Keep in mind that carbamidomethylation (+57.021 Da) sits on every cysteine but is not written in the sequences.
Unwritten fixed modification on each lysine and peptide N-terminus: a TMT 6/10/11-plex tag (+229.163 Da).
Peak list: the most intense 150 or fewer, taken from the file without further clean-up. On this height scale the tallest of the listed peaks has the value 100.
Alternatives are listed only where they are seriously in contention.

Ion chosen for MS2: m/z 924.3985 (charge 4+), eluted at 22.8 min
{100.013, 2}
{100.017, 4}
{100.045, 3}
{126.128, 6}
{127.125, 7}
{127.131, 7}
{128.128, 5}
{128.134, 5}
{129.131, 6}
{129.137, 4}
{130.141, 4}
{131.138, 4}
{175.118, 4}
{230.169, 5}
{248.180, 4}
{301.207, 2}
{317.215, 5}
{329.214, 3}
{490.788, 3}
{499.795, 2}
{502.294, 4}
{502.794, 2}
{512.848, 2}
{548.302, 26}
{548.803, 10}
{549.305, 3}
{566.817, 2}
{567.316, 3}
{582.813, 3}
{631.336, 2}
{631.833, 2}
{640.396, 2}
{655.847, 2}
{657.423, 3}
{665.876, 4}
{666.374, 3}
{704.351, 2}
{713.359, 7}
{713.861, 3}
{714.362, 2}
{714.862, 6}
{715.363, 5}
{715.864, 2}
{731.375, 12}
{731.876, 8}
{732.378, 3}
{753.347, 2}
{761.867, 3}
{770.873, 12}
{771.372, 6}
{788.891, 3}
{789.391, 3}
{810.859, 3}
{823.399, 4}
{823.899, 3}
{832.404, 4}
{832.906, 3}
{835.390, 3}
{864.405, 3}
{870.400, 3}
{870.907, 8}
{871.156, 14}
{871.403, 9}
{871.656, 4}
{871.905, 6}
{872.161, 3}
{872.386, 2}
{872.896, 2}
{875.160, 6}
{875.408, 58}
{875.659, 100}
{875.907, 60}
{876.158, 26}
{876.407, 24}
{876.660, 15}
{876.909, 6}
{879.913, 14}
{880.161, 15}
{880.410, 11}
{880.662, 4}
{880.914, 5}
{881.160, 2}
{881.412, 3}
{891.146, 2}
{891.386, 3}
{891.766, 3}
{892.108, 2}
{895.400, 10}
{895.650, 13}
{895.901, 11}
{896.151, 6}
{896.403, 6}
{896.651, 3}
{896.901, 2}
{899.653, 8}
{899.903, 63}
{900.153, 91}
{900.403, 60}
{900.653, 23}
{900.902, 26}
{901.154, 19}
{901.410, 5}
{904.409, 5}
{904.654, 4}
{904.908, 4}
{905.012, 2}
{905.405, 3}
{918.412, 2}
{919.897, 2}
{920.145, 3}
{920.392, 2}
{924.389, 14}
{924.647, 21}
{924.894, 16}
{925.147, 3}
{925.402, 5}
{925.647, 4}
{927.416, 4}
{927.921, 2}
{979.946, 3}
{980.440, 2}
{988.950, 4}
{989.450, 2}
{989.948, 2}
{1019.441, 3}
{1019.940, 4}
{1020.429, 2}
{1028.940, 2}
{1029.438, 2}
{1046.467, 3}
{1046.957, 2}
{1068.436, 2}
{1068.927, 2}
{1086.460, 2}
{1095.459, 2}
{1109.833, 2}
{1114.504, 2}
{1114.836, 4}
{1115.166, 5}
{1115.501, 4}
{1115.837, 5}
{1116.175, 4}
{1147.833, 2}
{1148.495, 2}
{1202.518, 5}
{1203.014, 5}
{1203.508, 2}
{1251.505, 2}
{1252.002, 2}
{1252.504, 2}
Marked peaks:
175.118: y1 +R
317.215: y3²⁺ +TK
502.294: y6²⁺ +QQN
566.817: y7²⁺ +E
631.336: y8²⁺ +E
731.375: y10²⁺ +AE
788.891: y11²⁺ +D
872.386: y12²⁺ +S(ph)
1095.459: y16²⁺
301.207: b1 +A
657.423: b4 +LSR
329.214: b4²⁺
490.788: b7²⁺ +PPE
548.302: b8²⁺ +D
753.347: b11²⁺ +S(ph)QD
810.859: b12²⁺ +D
823.399: y12-H3PO4²⁺
988.950: y15-H3PO4²⁺
1028.940: y15-H2O²⁺
1046.467: y16-H3PO4²⁺
1251.505: y19-H3PO4²⁺
640.396: b4-NH3
582.813: b9-H3PO4²⁺
704.351: b11-H3PO4²⁺
761.867: b12-H3PO4²⁺
927.416: b15-H3PO4²⁺
1068.436: b17-H3PO4²⁺
899.903: precursor-H3PO4⁴⁺
919.897: precursor-H2O⁴⁺
920.145: precursor-NH3⁴⁺
230.169: tag ion
126.128: tag reporter
127.125: tag reporter
127.131: tag reporter
128.128: tag reporter
128.134: tag reporter
129.131: tag reporter
129.137: tag reporter
130.141: tag reporter
131.138: tag reporter
502.794: y6²⁺+i
548.803: b8²⁺+i
549.305: b8²⁺+2i
567.316: y7²⁺+i
631.833: y8²⁺+i
731.876: y10²⁺+i
732.378: y10²⁺+2i
789.391: y11²⁺+i
823.899: y12-H3PO4²⁺+i
872.896: y12²⁺+i
900.153: precursor-H3PO4⁴⁺+i
900.403: precursor-H3PO4⁴⁺+2i
900.653: precursor-H3PO4⁴⁺+3i
920.392: precursor-NH3⁴⁺+i
927.921: b15-H3PO4²⁺+i
989.450: y15-H3PO4²⁺+i
989.948: y15-H3PO4²⁺+2i
1029.438: y15-H2O²⁺+i
1252.002: y19-H3PO4²⁺+i
1252.504: y19-H3PO4²⁺+2i
Candidate peptides: {"ALSRPPEDS(ph)QDDESDS(ph)DAEEEQQNTKR": "95%"}
PTMs: phosphorylation on S9 and phosphorylation on S16
Precursor mass error: -2.0 ppm
Source protein: THO complex subunit 5 homolog (thoc5, Q6NY52)
Protein's organism: Danio rerio
Neutral mass: 3693.565 Da

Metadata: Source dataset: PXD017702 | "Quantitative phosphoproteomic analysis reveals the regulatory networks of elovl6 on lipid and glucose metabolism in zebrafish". In terms of species, the sample is from Danio rerio. Sample conditions: material: liver; extract: IMAC phosphopeptide enrichment; tmt mix: wild type and elovl6 knockout livers. Proteins were digested with trypsin. Acquisition: HCD on Q Exactive Plus.